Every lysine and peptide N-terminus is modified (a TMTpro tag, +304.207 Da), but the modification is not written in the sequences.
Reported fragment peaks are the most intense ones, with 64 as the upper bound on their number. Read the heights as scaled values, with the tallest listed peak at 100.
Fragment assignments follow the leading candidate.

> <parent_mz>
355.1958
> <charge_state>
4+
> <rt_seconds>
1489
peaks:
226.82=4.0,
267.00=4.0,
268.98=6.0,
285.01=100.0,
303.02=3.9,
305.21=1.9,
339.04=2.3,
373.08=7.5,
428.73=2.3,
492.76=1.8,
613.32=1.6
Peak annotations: 613.32 = y5 | 428.73 = y7++ +SR | 492.76 = y9++ +GA | 305.21 = tag ion
Candidate: EGASRPGHFR
Probability correct: 85%
Lower-ranked matches: anything else [15%]
Bond coverage: 3 of 9; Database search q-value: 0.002; Cleavage: one end was not made by the enzyme; Order taken from the database: G2-A3, S4-R5, P6-R10

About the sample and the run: Enzyme: trypsin. These spectra were measured on Orbitrap Fusion Lumos.